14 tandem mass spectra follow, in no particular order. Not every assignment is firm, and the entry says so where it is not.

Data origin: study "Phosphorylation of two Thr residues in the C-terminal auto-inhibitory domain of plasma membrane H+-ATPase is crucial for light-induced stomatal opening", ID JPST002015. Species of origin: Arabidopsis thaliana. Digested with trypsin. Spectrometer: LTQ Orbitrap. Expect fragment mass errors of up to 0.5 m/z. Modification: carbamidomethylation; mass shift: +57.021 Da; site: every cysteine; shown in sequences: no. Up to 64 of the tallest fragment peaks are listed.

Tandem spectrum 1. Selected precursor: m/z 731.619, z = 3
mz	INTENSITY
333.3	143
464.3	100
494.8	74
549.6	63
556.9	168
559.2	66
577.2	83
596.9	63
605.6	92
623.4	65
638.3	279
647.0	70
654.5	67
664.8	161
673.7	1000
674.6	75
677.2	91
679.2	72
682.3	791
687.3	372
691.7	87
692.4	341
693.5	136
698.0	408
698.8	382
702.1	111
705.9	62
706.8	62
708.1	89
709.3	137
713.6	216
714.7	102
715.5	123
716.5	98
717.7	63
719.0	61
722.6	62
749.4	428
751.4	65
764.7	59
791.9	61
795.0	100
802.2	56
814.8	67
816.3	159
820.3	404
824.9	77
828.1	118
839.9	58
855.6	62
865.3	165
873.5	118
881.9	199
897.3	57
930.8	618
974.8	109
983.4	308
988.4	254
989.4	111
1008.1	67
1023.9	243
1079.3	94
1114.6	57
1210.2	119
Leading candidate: HS(ph)NSVDAGCAMYAGDIMDAK, 55%; HSNS(ph)VDAGCAMYAGDIMDAK, 45%
Precursor neutral mass: 2191.835 Da
Fragment assignments (best match):
* 333.3 = y3
* 464.3 = y4
* 692.4 = y6
* 749.4 = y7
* 820.3 = y8
* 983.4 = y9
* 1114.6 = y10
* 795.0 = y15^2+
* 1079.3 = b10
* 1210.2 = b11
* 605.6 = b11^2+
* 687.3 = b12^2+
* 751.4 = b14^2+
* 865.3 = b16^2+
* 930.8 = b17^2+
* 988.4 = b18^2+
* 1023.9 = b19^2+
* 556.9 = b11-H3PO4^2+
* 596.9 = b11-H2O^2+
* 638.3 = b12-H3PO4^2+
* 816.3 = b16-H3PO4^2+
* 881.9 = b17-H3PO4^2+
* 974.8 = b19-H3PO4^2+
* 577.2 = y5 or a5
* 673.7 = y12^2+ or b13-H3PO4^2+
* 702.1 = y13^2+ or b6-H2O
* 693.5 = y6 isotope

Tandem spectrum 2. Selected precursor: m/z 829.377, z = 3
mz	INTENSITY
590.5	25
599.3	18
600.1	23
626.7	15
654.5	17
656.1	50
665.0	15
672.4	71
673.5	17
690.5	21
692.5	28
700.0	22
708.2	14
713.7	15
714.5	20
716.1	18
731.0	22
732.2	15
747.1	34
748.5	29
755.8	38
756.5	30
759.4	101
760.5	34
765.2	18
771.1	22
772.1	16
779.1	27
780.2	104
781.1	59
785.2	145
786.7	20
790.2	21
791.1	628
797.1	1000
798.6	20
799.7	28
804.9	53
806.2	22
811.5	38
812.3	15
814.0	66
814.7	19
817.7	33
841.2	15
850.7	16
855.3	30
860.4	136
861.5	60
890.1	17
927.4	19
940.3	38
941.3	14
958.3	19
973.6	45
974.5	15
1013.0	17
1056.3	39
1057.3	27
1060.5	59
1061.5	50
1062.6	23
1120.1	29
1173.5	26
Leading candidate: (ac)-SS(ph)DDERDEKELSLTSPEVVTK, 50%; (ac)-S(ph)SDDERDEKELSLTSPEVVTK, 45%
Precursor neutral mass: 2485.109 Da
Fragment assignments (best match):
* 672.4 = y6
* 759.4 = y7
* 860.4 = y8
* 973.6 = y9
* 1060.5 = y10
* 780.2 = y14^2+
* 656.1 = b5
* 1056.3 = b8
* 814.0 = b13^2+
* 1120.1 = b19^2+
* 797.1 = precursor-H3PO4^3+
* 673.5 = y6 isotope
* 760.5 = y7 isotope
* 861.5 = y8 isotope
* 974.5 = y9 isotope
* 1057.3 = b8 isotope
* 1061.5 = y10 isotope

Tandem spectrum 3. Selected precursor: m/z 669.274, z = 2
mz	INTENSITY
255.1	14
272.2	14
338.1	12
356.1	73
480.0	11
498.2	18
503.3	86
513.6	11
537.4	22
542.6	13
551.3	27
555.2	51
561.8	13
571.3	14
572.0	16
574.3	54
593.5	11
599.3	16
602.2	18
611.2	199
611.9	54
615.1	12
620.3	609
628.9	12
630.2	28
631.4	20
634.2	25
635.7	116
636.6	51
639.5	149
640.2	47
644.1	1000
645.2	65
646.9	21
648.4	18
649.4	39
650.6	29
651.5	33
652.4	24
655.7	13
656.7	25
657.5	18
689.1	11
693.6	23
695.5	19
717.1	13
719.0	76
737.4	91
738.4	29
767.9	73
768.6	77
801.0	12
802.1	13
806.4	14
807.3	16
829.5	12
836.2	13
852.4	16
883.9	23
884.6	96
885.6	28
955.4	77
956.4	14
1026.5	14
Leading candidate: S(ph)SGAAFADFQEK, 85%; SS(ph)GAAFADFQEK, 15%
Precursor neutral mass: 1336.533 Da
Fragment assignments (best match):
* 551.3 = y4
* 737.4 = y6
* 884.6 = y7
* 955.4 = y8
* 649.4 = y5-NH3
* 356.1 = b5-H3PO4
* 503.3 = b6-H3PO4
* 574.3 = b7-H3PO4
* 620.3 = precursor-H3PO4^2+
* 738.4 = y6 isotope
* 885.6 = y7 isotope
* 956.4 = y8 isotope

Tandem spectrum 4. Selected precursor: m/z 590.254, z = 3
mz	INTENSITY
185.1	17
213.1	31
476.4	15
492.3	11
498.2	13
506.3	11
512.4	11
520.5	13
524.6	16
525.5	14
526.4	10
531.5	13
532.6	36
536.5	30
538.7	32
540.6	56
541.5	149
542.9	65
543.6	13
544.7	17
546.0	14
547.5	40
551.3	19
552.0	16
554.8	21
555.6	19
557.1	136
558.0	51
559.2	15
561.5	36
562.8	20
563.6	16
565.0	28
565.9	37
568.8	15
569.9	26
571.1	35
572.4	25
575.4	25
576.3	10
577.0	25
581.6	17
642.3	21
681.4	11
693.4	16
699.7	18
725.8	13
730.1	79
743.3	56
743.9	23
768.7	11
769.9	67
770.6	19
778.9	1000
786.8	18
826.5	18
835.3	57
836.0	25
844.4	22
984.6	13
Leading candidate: VLASDMELDHSNET(ph)K, 60%; VLASDMELDHS(ph)NETK, 35%
Precursor neutral mass: 1767.740 Da
Fragment assignments (best match):
* 571.1 = y4
* 577.0 = y9^2+
* 642.3 = y10^2+
* 743.3 = y12^2+
* 778.9 = y13^2+
* 835.3 = y14^2+
* 213.1 = b2
* 730.1 = y13-H3PO4^2+
* 769.9 = y13-H2O^2+

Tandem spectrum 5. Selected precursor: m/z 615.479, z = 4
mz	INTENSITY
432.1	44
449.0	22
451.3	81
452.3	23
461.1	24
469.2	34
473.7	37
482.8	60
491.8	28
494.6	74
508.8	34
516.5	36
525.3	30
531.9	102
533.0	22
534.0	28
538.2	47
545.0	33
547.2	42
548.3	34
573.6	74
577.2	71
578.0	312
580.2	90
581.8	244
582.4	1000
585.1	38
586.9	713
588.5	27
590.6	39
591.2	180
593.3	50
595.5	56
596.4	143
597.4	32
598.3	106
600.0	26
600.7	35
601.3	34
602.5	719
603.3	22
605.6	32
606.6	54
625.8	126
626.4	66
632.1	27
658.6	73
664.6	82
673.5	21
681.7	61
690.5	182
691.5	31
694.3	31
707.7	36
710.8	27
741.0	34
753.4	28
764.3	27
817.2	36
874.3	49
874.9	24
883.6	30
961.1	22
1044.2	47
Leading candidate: EAEHDDS(ph)DTEGKQENNEM(ox)ER, 95%
Precursor neutral mass: 2457.887 Da
Fragment assignments:
* 451.3 = y3
* 580.2 = y4
* 694.3 = y5
* 625.8 = y10^2+
* 690.5 = y11^2+
* 582.4 = b5
* 531.9 = b9-H2O^2+
* 596.4 = b10-H2O^2+
* 591.2 = precursor-H3PO4^4+
* 452.3 = y3 isotope

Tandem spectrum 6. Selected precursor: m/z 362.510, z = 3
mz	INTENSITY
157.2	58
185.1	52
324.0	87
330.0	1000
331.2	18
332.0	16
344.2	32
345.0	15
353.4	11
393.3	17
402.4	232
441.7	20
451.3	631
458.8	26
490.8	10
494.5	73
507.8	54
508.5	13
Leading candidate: ALAHLLHGS(ph)S, 90%; ALAHLLHGSS(ph), 5%
Precursor neutral mass: 1084.508 Da
Fragment assignments (best match):
* 451.3 = y8^2+
* 507.8 = y9^2+
* 402.4 = y8-H3PO4^2+
* 458.8 = y9-H3PO4^2+
* 441.7 = b9-H3PO4^2+
* 157.2 = a2

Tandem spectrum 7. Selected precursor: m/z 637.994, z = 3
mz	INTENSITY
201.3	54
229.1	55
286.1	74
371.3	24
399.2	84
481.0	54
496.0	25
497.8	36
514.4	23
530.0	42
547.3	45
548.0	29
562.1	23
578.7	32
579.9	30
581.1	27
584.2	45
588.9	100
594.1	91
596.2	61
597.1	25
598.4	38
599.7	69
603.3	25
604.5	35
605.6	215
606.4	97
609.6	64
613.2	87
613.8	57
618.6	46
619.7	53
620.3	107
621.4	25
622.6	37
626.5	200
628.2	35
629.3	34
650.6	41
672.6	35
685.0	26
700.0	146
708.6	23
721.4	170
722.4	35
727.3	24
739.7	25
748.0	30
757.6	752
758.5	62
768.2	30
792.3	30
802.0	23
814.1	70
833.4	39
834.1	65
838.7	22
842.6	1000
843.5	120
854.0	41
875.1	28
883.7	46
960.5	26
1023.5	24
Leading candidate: DLGLDVIKGT(ph)VSTEGSIK, 95%
Precursor neutral mass: 1910.960 Da
Fragment assignments:
* 721.4 = y7
* 594.1 = y11^2+
* 700.0 = y13^2+
* 757.6 = y14^2+
* 842.6 = y16^2+
* 229.1 = b2
* 286.1 = b3
* 399.2 = b4
* 514.4 = b5
* 613.2 = b6
* 960.5 = y10-H3PO4
* 497.8 = b10-H3PO4^2+
* 547.3 = b11-H3PO4^2+
* 605.6 = precursor-H3PO4^3+
* 722.4 = y7 isotope

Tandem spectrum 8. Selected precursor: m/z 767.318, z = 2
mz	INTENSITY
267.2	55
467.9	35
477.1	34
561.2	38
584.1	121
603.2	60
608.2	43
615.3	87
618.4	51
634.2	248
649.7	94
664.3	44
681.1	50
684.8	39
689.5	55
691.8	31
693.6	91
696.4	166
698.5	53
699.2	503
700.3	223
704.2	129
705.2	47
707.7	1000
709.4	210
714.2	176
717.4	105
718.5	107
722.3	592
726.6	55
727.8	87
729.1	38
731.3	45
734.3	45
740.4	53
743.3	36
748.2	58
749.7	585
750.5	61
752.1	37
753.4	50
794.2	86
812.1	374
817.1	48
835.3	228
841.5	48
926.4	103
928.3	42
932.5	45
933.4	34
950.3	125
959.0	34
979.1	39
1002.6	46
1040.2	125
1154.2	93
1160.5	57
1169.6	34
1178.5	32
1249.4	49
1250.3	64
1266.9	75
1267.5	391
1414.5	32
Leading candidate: TSS(ph)PMDINNNLFT, 80%; TS(ph)SPMDINNNLFT, 20%
Precursor neutral mass: 1532.621 Da
Fragment assignments (best match):
* 267.2 = y2
* 608.2 = y5
* 722.3 = y6
* 835.3 = y7
* 950.3 = y8
* 1178.5 = y10
* 584.1 = b5
* 699.2 = b6
* 812.1 = b7
* 926.4 = b8
* 1040.2 = b9
* 1154.2 = b10
* 1267.5 = b11
* 477.1 = y4-NH3
* 704.2 = y6-H2O
* 932.5 = y8-H2O
* 1160.5 = y10-H2O
* 681.1 = b6-H2O
* 714.2 = b7-H3PO4
* 794.2 = b7-H2O
* 1169.6 = b11-H3PO4
* 1249.4 = b11-H2O
* 1250.3 = b11-NH3
* 718.5 = precursor-H3PO4^2+
* 700.3 = b6 isotope

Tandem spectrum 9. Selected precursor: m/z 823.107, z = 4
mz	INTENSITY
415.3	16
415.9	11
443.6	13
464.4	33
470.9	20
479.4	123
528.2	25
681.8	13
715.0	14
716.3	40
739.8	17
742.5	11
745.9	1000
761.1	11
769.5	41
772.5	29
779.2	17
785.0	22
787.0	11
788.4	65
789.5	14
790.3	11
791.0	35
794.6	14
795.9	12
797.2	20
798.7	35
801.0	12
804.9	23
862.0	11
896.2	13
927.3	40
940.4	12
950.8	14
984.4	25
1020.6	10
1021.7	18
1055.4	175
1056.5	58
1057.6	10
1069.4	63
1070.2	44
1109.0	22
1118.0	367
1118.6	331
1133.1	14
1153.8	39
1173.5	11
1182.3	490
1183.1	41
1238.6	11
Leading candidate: KFS(ph)EQNIGAPPSYEEAVSDSRS(ph)PVYSER, 35%; KFS(ph)EQNIGAPPSYEEAVSDSRSPVYS(ph)ER, 30%; KFS(ph)EQNIGAPPSYEEAVSDSRSPVY(ph)SER, 5%; KFS(ph)EQNIGAPPSYEEAVS(ph)DSRSPVYSER, 5%
Precursor neutral mass: 3288.399 Da
Fragment assignments (best match):
* 1118.0 = y19^2+
* 745.9 = y19^3+
* 1153.8 = y20^2+
* 769.5 = y20^3+
* 1182.3 = y21^2+
* 788.4 = y21^3+
* 927.3 = b7
* 464.4 = b7^2+
* 984.4 = b8
* 1055.4 = b9
* 716.3 = b6-H3PO4
* 479.4 = b9-H3PO4^2+
* 798.7 = precursor-H3PO4^4+

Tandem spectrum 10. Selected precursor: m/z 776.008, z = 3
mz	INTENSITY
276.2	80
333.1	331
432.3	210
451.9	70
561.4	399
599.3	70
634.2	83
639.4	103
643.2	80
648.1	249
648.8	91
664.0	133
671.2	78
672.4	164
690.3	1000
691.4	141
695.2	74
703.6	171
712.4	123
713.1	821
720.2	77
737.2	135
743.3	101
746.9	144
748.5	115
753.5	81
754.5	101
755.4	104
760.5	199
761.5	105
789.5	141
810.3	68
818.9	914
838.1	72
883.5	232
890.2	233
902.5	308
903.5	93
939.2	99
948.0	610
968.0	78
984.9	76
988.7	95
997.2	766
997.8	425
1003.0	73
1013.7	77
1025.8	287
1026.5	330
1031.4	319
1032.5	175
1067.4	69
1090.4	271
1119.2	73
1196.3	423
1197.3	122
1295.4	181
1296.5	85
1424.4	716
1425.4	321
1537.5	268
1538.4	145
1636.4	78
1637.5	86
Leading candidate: WAAGNSS(ph)PTDEVEIVEEVGEK, 60%; WAAGNS(ph)SPTDEVEIVEEVGEK, 35%
Precursor neutral mass: 2325.002 Da
Fragment assignments (best match):
* 276.2 = y2
* 333.1 = y3
* 432.3 = y4
* 561.4 = y5
* 690.3 = y6
* 789.5 = y7
* 902.5 = y8
* 451.9 = y8^2+
* 1031.4 = y9
* 1067.4 = b10
* 1196.3 = b11
* 1295.4 = b12
* 648.1 = b12^2+
* 1424.4 = b13
* 713.1 = b13^2+
* 1537.5 = b14
* 818.9 = b15^2+
* 883.5 = b16^2+
* 948.0 = b17^2+
* 997.2 = b18^2+
* 1090.4 = b20^2+
* 737.2 = b7-NH3
* 599.3 = b12-H3PO4^2+
* 639.4 = b12-H2O^2+
* 664.0 = b13-H3PO4^2+
* 703.6 = b13-H2O^2+
* 720.2 = b14-H3PO4^2+
* 760.5 = b14-H2O^2+
* 1025.8 = b19^2+ or y19-H2O^2+
* 743.3 = precursor-H3PO4^3+
* 691.4 = y6 isotope
* 903.5 = y8 isotope
* 1032.5 = y9 isotope
* 1197.3 = b11 isotope
* 1296.5 = b12 isotope
* 1425.4 = b13 isotope
* 1538.4 = b14 isotope

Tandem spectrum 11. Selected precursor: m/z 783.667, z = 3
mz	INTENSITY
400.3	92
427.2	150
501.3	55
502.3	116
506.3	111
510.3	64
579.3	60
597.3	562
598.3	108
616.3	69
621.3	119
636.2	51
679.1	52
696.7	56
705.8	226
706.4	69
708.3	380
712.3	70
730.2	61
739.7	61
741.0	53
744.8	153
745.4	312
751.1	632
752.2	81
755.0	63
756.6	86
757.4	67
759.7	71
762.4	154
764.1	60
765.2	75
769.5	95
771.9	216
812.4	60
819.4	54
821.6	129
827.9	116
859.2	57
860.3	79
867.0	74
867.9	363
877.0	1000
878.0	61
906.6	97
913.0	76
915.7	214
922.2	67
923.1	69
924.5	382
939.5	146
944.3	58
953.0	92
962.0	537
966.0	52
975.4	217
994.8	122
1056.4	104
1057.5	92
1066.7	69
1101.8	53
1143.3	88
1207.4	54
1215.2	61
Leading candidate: TDPIGLDNLS(ph)M(ox)SDGESDPVYK, 55%; TDPIGLDNLSM(ox)S(ph)DGESDPVYK, 35%
Precursor neutral mass: 2347.979 Da
Fragment assignments (best match):
* 506.3 = y4
* 621.3 = y5
* 708.3 = y6
* 705.8 = y12^2+
* 762.4 = y13^2+
* 877.0 = y15^2+
* 962.0 = y17^2+
* 427.2 = b4
* 597.3 = b6
* 712.3 = b7
* 939.5 = b9
* 756.6 = b14^2+
* 821.6 = b15^2+
* 696.7 = y12-H2O^2+
* 827.9 = y15-H3PO4^2+
* 867.9 = y15-H2O^2+
* 924.5 = y16-H2O^2+
* 913.0 = y17-H3PO4^2+
* 953.0 = y17-H2O^2+
* 579.3 = b6-H2O
* 751.1 = precursor-H3PO4^3+
* 598.3 = b6 isotope

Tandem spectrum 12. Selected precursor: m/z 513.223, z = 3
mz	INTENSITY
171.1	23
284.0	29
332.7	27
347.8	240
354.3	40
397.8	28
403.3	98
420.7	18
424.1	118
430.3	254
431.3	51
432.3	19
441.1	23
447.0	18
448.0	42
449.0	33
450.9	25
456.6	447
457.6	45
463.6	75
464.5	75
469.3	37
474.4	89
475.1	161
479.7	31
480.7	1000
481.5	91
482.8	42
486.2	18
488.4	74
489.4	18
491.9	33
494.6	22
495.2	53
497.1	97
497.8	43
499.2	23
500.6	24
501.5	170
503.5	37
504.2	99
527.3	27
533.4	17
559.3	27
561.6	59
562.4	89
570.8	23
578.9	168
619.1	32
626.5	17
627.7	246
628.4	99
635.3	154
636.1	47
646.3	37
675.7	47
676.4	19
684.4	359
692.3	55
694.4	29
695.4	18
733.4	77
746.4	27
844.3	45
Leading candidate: GLLNQHT(ph)PS(ph)PSAR, 98%
Precursor neutral mass: 1536.647 Da
Fragment assignments:
* 430.3 = y4
* 694.4 = y6
* 347.8 = y6^2+
* 570.8 = y9^2+
* 627.7 = y10^2+
* 684.4 = y11^2+
* 456.6 = y11^3+
* 171.1 = b2
* 844.3 = b7
* 499.2 = y5-H3PO4
* 578.9 = y10-H3PO4^2+
* 635.3 = y11-H3PO4^2+
* 424.1 = y11-H3PO4^3+
* 746.4 = b7-H3PO4
* 480.7 = precursor-H3PO4^3+
* 431.3 = y4 isotope

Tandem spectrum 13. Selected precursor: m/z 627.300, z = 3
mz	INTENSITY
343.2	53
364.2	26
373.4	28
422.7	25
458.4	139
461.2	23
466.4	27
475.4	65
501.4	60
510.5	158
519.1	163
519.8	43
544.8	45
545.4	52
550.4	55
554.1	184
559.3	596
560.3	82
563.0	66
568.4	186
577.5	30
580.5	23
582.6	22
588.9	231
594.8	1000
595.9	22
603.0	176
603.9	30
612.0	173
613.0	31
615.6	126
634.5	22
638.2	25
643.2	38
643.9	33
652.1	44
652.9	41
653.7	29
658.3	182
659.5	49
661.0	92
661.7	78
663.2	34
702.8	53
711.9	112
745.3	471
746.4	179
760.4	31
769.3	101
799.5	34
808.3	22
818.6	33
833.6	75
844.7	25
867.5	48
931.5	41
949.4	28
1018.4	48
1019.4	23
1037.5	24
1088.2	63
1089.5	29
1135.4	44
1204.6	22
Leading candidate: S(ph)PSSHPYLSVSVTDPVK, 65%; SPS(ph)SHPYLSVSVTDPVK, 15%; SPSS(ph)HPYLSVSVTDPVK, 15%
Precursor neutral mass: 1878.878 Da
Fragment assignments (best match):
* 343.2 = y3
* 458.4 = y4
* 559.3 = y5
* 658.3 = y6
* 745.3 = y7
* 422.7 = y8^2+
* 949.4 = b8
* 1135.4 = b10
* 568.4 = b10^2+
* 612.0 = b11^2+
* 711.9 = b13^2+
* 867.5 = b16^2+
* 1037.5 = b10-H3PO4
* 563.0 = b11-H3PO4^2+
* 603.0 = b11-H2O^2+
* 818.6 = b16-H3PO4^2+
* 519.1 = b9^2+ or b10-H3PO4^2+
* 769.3 = b14^2+ or b15-H3PO4^2+
* 594.8 = precursor-H3PO4^3+
* 560.3 = y5 isotope
* 659.5 = y6 isotope
* 746.4 = y7 isotope

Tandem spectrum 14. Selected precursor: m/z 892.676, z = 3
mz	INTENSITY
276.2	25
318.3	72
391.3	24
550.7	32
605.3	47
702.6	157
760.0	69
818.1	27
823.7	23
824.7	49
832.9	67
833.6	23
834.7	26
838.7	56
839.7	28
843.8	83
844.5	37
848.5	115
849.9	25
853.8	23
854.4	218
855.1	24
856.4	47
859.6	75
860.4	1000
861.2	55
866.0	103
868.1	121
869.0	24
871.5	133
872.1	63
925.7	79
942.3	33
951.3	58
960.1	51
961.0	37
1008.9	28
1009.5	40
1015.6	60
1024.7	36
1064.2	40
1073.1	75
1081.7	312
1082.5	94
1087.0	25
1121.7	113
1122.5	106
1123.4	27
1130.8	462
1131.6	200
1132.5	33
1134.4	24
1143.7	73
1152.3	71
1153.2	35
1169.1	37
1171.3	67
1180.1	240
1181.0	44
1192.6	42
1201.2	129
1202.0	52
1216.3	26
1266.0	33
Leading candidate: M(ox)GLVNES(ph)DSEDSSEHDKDVDDEK, 95%
Precursor neutral mass: 2675.006 Da
Fragment assignments:
* 276.2 = y2
* 391.3 = y3
* 605.3 = y5
* 848.5 = y7
* 702.6 = y12^2+
* 760.0 = y13^2+
* 868.1 = y15^2+
* 1008.9 = y17^2+
* 1130.8 = y19^2+
* 1180.1 = y20^2+
* 843.8 = y22^3+
* 318.3 = b3
* 942.3 = b8
* 1143.7 = b20^2+
* 1201.2 = b21^2+
* 960.1 = y17-H3PO4^2+
* 1081.7 = y19-H3PO4^2+
* 1121.7 = y19-H2O^2+
* 866.0 = b16-H3PO4^2+
* 1152.3 = b21-H3PO4^2+
* 860.4 = precursor-H3PO4^3+